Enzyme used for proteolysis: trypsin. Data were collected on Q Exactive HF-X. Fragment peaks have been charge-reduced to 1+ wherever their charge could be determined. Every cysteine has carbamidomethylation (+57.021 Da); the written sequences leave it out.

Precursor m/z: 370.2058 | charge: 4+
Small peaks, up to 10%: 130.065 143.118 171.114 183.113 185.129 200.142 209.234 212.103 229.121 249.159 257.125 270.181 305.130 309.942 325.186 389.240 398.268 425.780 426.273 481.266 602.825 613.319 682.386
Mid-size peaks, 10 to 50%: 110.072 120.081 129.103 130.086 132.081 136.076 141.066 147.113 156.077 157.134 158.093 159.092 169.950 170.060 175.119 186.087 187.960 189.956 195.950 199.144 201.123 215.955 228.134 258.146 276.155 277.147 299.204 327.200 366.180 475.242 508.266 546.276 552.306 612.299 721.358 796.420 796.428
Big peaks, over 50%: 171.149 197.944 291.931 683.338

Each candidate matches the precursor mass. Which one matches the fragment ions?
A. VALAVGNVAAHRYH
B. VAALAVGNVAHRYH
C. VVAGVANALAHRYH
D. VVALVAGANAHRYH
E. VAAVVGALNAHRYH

Selected: C, VVAGVANALAHRYH. Matching b and y ions: 5 for A, 6 for B, 10 for C, 6 for D and 5 for E.

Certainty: 0.99
Peak labels: y1 = 156.077, y3 = 475.242, y4 = 612.299, y5 = 683.338, y6 = 796.420, b2 = 199.144, b3 = 270.181, b4 = 327.200, b5 = 426.273, b8 = 682.386, a2 = 171.149, internal VAG = 228.134, internal ANA = 257.125, immonium H = 110.072, immonium Y = 136.076